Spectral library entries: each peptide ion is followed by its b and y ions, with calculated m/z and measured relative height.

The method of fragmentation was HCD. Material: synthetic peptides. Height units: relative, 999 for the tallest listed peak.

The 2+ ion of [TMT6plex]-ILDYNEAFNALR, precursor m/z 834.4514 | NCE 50
  [175.1190, 649] "y1"
  [288.2030, 70] "y2"
  [343.2543, 500] "b1"
  [359.2401, 60] "y3"
  [456.3383, 200] "b2"
  [473.2831, 40] "y4"
  [571.3653, 999] "b3"
  [620.3515, 20] "y5"
  [691.3886, 60] "y6"
  [734.4286, 240] "b4"
  [848.4716, 250] "b5"
  [934.4741, 20] "y8"
  [977.5141, 120] "b6"
  [1048.5513, 30] "b7"
  [1097.5375, 30] "y9"

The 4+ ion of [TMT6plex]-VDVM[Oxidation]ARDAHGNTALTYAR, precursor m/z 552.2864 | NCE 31
  [175.1190, 128] "y1"
  [246.1561, 77] "y2"
  [409.2194, 230] "y3"
  [414.2150, 179] "b9^3"
  [433.2222, 179] "b10^3"
  [444.2656, 205] "b2"
  [471.2365, 615] "b11^3"
  [504.9191, 435] "b12^3"
  [510.2671, 845] "y4"
  [516.7709, 282] "b7^2"
  [528.5981, 256] "b13^3"
  [543.3340, 26] "b3"
  [566.2928, 51] "b14^3"
  [587.8018, 51] "y11^2"
  [588.2933, 102] "y16^3"
  [620.8189, 333] "b9^2"
  [623.3511, 999] "y5"
  [649.3297, 128] "b10^2"
  [694.3882, 461] "y6"
  [706.3511, 154] "b11^2"
  [756.8749, 26] "b12^2"
  [792.3935, 102] "b13^2"
  [795.4359, 230] "y7"
  [909.4789, 77] "y8"
  [966.5003, 102] "y9"

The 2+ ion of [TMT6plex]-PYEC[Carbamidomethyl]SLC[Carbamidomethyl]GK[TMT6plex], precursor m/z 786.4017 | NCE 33
  [327.2230, 70] "b1"
  [376.2757, 579] "y1"
  [433.2972, 919] "y2"
  [490.2863, 629] "b2"
  [593.3278, 999] "y3"
  [619.3289, 999] "b3"
  [706.4119, 460] "y4"
  [779.3596, 410] "b4"
  [793.4440, 609] "y5"
  [866.3916, 400] "b5"
  [953.4746, 649] "y6"
  [979.4756, 270] "b6"
  [1082.5172, 340] "y7"
  [1139.5062, 190] "b7"
  [1196.5277, 110] "b8"
  [1245.5806, 190] "y8"

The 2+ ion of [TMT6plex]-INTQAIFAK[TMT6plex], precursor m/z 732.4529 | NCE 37
  [343.2543, 999] "b1"
  [376.2757, 589] "y1"
  [447.3128, 190] "y2"
  [457.2972, 150] "b2"
  [558.3448, 70] "b3"
  [594.3813, 260] "y3"
  [686.4034, 170] "b4"
  [707.4653, 130] "y4"
  [757.4406, 250] "b5"
  [778.5024, 130] "y5"
  [870.5247, 150] "b6"
  [906.5610, 50] "y6"
  [1007.6087, 50] "y7"
  [1017.5930, 80] "b7"
  [1088.6301, 90] "b8"
  [1121.6516, 120] "y8"

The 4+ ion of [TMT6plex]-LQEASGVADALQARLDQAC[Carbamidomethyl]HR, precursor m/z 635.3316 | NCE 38
  [175.1190, 260] "y1"
  [312.1779, 50] "y2"
  [343.2543, 130] "b1"
  [456.5702, 10] "y11^3"
  [471.3128, 290] "b2"
  [472.2085, 30] "y3"
  [528.2618, 30] "y8^2"
  [543.2456, 30] "y4"
  [563.7803, 100] "y9^2"
  [600.3555, 569] "b3"
  [627.8096, 260] "y10^2"
  [671.3042, 150] "y5"
  [671.3926, 250] "b4"
  [684.3517, 250] "y11^2"
  [719.8702, 619] "y12^2"
  [758.4246, 200] "b5"
  [777.3837, 639] "y13^2"
  [786.3312, 30] "y6"
  [812.9023, 999] "y14^2"
  [815.4460, 809] "b6"
  [862.4365, 110] "y15^2"
  [890.9472, 180] "y16^2"
  [899.4152, 40] "y7"
  [914.5145, 90] "b7"
  [934.4632, 160] "y17^2"
  [969.9818, 20] "y18^2"

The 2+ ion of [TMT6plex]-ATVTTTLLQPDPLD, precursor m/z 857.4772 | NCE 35
  [247.1288, 170] "y2"
  [301.2073, 140] "b1"
  [344.1816, 999] "y3"
  [402.2550, 160] "b2"
  [459.2086, 100] "y4"
  [501.3234, 230] "b3"
  [556.2613, 200] "y5"
  [602.3711, 150] "b4"
  [703.4188, 140] "b5"
  [804.4664, 390] "b6"
  [917.5505, 280] "b7"
  [1030.6345, 200] "b8"
  [1158.6931, 80] "b9"